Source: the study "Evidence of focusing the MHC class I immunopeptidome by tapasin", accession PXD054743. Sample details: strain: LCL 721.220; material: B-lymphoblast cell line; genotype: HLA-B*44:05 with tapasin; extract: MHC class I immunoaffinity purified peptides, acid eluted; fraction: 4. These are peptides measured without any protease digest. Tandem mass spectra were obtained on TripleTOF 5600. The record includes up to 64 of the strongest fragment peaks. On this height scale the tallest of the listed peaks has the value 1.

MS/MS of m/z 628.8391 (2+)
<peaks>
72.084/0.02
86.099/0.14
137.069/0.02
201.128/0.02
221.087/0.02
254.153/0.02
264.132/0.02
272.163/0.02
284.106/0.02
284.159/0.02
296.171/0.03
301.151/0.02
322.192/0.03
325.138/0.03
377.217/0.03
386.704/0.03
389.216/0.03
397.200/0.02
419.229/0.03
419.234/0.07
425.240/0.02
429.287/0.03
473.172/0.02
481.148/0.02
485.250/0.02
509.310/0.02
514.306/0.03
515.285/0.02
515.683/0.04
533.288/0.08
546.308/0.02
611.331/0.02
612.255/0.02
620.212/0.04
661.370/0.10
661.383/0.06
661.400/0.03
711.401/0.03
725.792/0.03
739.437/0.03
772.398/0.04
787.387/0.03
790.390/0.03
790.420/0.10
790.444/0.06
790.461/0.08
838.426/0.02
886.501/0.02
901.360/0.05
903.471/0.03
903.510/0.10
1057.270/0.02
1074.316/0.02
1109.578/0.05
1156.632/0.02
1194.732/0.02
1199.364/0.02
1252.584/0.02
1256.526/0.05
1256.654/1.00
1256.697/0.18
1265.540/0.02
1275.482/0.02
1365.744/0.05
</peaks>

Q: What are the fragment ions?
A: 86.099 is imm L/I, 790.420 is y6, 903.510 is y7, 533.288 is y4, 419.234 is y3, 661.383 is y5, 772.398 is y6-H2O, 386.704 is y6-H2O²⁺, 322.192 is y2, 546.308 is b9²⁺, 886.501 is y7-NH3, 838.426 is b7

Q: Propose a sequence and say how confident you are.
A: (-17.03)-QEILEKNPRF [99%]

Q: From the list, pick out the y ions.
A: y2, y3, y4, y5, y6 and y7.